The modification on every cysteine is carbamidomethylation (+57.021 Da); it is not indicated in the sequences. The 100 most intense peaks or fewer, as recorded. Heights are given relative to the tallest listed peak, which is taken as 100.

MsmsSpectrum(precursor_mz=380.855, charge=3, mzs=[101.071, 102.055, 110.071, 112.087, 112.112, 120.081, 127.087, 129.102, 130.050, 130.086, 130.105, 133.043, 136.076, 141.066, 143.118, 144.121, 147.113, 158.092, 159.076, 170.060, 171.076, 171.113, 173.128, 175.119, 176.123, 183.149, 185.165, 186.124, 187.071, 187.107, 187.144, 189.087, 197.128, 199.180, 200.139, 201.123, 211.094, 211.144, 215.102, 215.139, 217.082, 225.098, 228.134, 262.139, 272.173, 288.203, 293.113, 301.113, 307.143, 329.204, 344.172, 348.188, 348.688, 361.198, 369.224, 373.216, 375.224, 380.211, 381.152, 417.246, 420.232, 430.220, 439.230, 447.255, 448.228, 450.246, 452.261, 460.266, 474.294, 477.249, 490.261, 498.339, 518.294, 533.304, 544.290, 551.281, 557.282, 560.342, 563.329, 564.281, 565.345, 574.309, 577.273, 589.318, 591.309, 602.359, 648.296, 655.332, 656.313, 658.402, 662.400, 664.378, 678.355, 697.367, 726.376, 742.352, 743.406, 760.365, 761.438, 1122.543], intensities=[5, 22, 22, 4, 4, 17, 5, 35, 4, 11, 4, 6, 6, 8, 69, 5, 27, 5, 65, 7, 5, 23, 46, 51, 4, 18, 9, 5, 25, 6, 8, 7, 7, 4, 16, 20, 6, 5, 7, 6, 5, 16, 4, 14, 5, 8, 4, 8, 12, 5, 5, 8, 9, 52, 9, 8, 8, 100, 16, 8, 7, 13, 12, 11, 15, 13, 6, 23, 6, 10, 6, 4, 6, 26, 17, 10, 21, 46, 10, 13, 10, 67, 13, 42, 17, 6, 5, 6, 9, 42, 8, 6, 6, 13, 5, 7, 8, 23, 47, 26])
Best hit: RGFSESGLCK
Est. probability: 0.90
Elemental formula: C47H77N15O16S | Matched intensity: 17%
What each peak is:
ion	m/z
y1 +K	147.11
y2 +C	307.14
y3 +L	420.23
y4 +G	477.25
y5 +S	564.28
b3 +RGF	361.20
b4 +S	448.23
b5 +E	577.27
y1-H2O	129.10
y1-NH3	130.09
b3-NH3	344.17
b4-H2O	430.22
imm(E)	102.06
imm(R-NH3)	112.09
imm(F)	120.08
imm(C(cam))	133.04
y1-H2O iso1	130.11

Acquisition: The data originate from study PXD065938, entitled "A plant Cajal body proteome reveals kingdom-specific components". Organism of origin: Nicotiana benthamiana. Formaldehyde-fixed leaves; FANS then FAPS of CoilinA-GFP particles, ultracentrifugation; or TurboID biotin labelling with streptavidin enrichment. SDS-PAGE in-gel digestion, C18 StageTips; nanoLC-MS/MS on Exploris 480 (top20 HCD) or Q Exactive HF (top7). Sample details: material: leaf nuclear fractions and isolated Cajal bodies; extract: fluorescence-activated sorted nuclei and particles, crosslink reversed; method: label-free, Orbitrap Exploris 480, top20 HCD; pooled peak list. Proteolysis: trypsin. Where isotope peaks gave a fragment's charge, it was converted to its singly charged m/z.